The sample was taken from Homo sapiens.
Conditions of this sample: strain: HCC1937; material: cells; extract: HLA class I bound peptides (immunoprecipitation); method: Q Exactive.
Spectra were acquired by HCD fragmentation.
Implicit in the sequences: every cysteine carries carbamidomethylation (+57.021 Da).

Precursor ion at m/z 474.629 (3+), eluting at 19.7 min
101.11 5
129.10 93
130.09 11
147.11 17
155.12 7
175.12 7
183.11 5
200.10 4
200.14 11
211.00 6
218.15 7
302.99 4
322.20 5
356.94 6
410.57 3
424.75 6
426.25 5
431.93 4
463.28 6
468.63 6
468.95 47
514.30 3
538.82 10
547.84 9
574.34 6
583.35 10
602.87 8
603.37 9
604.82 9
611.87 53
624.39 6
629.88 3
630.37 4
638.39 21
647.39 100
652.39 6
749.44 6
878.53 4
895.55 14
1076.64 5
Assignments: 147.11 = y1; 218.15 = y2; 514.30 = y6; 895.55 = y9; 547.84 = y11++; 611.87 = y13++; 647.39 = y14++; 431.93 = y14+++; 200.14 = b2; 624.39 = b7; 602.87 = b13++; 638.39 = b14++; 129.10 = y1-H2O; 130.09 = y1-NH3; 878.53 = y9-NH3; 183.11 = b2-NH3; 629.88 = b14-NH3++; 101.11 = a1; 468.63 = precursor-H2O+++; 468.95 = precursor-NH3+++; 200.10 = int. AGA; 603.37 = b13++ isotope; 630.37 = b14-NH3++ isotope
Leading candidate: KAGAAKPRKPAGAAK (very high)
Formula: C62H112N22O16; Explained intensity: 80%; Bonds covered: 8 of 14; From protein: Histone H1.3 (H1-3, P16402); Protein positions: 123-137; Residues the ladder does not order: G3-A4, A5-K6, R8-K9, P10-A13